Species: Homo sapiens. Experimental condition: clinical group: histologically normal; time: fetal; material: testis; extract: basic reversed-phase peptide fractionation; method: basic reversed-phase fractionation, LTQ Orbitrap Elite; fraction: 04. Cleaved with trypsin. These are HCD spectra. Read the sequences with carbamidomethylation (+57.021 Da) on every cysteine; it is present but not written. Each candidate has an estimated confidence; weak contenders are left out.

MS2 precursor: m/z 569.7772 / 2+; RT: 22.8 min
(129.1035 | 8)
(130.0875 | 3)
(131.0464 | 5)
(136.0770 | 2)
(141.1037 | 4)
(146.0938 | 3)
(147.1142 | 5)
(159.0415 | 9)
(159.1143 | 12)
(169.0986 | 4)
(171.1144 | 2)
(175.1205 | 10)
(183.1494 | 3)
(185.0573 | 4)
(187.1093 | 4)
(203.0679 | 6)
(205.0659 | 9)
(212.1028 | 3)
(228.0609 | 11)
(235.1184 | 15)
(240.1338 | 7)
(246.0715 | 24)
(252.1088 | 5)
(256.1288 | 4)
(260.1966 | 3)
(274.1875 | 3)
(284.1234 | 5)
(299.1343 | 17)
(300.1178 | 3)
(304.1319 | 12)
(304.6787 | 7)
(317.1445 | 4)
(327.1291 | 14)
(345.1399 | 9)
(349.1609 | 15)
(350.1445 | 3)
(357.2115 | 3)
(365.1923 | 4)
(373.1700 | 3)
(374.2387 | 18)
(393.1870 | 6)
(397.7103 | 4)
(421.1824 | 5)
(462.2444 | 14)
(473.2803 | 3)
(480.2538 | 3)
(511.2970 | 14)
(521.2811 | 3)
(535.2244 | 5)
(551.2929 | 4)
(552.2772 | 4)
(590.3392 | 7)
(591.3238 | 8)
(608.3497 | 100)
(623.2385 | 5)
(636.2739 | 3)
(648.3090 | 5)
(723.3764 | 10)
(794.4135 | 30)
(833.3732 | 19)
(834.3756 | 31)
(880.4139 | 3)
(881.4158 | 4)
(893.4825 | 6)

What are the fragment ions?
y1 +K 147.1142
y2 +L 260.1966
y3 +N 374.2387
y4 +H 511.2970
y5 +P 608.3497
y5^2+ 304.6787
y6 +D 723.3764
y7 +A 794.4135
y7^2+ 397.7103
y8 +V 893.4825
b1 +(+43.01)-D 159.0415
b2 +S 246.0715
b3 +V 345.1399
y1-H2O 129.1035
y1-NH3 130.0875
y3-NH3 357.2115
y5-NH3 591.3238
b2-H2O 228.0609
b3-H2O 327.1291
a1 131.0464
a3 317.1445
internal SV-CO 159.1143
internal SV-H2O 169.0986
internal SV 187.1093
internal PH 235.1184
internal HN 252.1088
internal ADP 284.1234
internal PHN 349.1609
internal DPH 350.1445
internal HNL 365.1923
internal SVAD 373.1700
internal ADPH 421.1824
internal PHNL 462.2444

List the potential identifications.
(+43.01)-DSVADPHNLK
How sure: secure

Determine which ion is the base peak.
The peak at m/z 608.3497 is y5: the last 5 residues (PHNLK), charge 1+.